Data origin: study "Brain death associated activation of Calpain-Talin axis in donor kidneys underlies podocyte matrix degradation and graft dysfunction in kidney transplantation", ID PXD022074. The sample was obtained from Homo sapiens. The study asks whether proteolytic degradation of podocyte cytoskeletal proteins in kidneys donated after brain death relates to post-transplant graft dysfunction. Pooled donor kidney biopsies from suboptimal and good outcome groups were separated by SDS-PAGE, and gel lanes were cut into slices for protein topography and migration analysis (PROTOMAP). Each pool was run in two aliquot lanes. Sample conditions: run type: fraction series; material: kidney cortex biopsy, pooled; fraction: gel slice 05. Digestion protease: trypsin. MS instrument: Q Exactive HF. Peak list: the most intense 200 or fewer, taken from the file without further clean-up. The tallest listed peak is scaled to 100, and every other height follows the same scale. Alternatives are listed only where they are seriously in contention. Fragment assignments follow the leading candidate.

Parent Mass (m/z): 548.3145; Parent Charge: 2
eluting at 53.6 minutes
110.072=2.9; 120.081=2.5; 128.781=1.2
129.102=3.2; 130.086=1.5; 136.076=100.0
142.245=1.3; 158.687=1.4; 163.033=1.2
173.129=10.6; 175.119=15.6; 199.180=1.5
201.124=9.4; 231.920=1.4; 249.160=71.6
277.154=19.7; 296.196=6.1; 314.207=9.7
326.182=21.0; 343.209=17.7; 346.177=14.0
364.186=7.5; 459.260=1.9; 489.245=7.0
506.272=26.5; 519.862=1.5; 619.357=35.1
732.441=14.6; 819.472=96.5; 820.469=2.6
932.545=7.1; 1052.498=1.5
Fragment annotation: y1 +R (175.119), y3 +PA (343.209), y4 +Y (506.272), y5 +L (619.357), y6 +L (732.441), y7 +S (819.472), b2 +YL (277.154), b3 +S (364.186), y3-NH3 (326.182), y4-NH3 (489.245), b3-H2O (346.177), b4-H2O (459.260), a2 (249.160), int. LS-CO (173.129), int. LS (201.124), int. LSL-H2O (296.196), int. LSL (314.207), imm Y (136.076), y7 isotope (820.469)
Assignment: YLSLLYPAR (almost certain)
Calculated monoisotopic mass: 1094.6124 Da; Intensity explained: 95%; Bond coverage: 6 of 8; Protein's organism: Homo sapiens; Observed mass: 1094.614 Da